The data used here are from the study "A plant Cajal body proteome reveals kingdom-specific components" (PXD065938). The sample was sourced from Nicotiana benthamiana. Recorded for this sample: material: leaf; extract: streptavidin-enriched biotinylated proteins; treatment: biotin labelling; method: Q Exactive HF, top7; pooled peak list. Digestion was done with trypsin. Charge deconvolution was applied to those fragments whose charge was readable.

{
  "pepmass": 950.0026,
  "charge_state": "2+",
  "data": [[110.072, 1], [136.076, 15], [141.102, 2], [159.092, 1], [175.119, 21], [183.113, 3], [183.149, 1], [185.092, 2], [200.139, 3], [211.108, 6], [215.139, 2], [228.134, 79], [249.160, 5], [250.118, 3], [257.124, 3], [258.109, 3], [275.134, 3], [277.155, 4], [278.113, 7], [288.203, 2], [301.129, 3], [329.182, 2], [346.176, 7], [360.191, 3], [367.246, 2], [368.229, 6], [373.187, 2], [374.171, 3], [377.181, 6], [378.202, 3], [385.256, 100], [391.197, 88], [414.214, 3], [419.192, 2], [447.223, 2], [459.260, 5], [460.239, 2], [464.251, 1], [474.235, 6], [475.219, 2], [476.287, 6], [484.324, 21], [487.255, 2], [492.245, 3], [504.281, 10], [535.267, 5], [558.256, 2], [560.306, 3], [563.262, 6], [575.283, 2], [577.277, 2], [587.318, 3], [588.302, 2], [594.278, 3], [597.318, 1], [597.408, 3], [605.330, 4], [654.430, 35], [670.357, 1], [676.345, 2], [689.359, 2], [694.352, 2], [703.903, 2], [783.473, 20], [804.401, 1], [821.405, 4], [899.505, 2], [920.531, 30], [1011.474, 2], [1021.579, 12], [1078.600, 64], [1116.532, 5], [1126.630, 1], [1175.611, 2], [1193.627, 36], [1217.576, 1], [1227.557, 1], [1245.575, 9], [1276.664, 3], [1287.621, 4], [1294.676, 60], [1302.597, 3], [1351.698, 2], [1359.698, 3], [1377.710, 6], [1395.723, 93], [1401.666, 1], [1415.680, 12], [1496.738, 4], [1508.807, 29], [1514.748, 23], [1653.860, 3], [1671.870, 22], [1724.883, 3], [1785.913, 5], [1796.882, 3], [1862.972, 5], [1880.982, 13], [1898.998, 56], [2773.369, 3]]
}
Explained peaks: {"110.072": "immonium H", "136.076": "immonium Y", "175.119": "y1", "200.139": "a2", "211.108": "b2-NH3", "215.139": "int(LT)", "228.134": "b2", "249.160": "int(YL-CO)", "250.118": "int(NY-CO)", "277.155": "int(YL)", "278.113": "int(NY)", "288.203": "y2", "360.191": "int(YLT-H2O)", "367.246": "y3-H2O", "368.229": "y3-NH3", "373.187": "b3-H2O", "374.171": "b3-NH3", "378.202": "int(YLT)", "385.256": "y3", "391.197": "b3", "476.287": "a4", "484.324": "y4", "487.255": "b4-NH3", "492.245": "int(NYLT)", "504.281": "b4", "587.318": "b5-H2O", "588.302": "b5-NH3", "597.318": "y11^2+", "597.408": "y5", "605.330": "b5", "654.430": "y6", "783.473": "y7", "821.405": "b7", "920.531": "y8", "1021.579": "y9", "1078.600": "y10", "1116.532": "b10", "1175.611": "y11-H2O", "1193.627": "y11", "1217.576": "a11", "1227.557": "b11-H2O", "1245.575": "b11", "1276.664": "y12-H2O", "1294.676": "y12", "1302.597": "b12", "1377.710": "y13-H2O", "1395.723": "y13", "1415.680": "b13", "1496.738": "b14-H2O", "1508.807": "y14", "1514.748": "b14", "1653.860": "y15-H2O", "1671.870": "y15", "1724.883": "b16", "1785.913": "y16", "1898.998": "parent"}
Candidate sequences:
#1 LNYLTTDGTHEGLVPLR (confidence 0.99)
Monoisotopic mass: 1897.9898 Da
Backbone bonds with an ion: 16 of 16
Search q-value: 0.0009
Precursor neutral mass: 1897.991 Da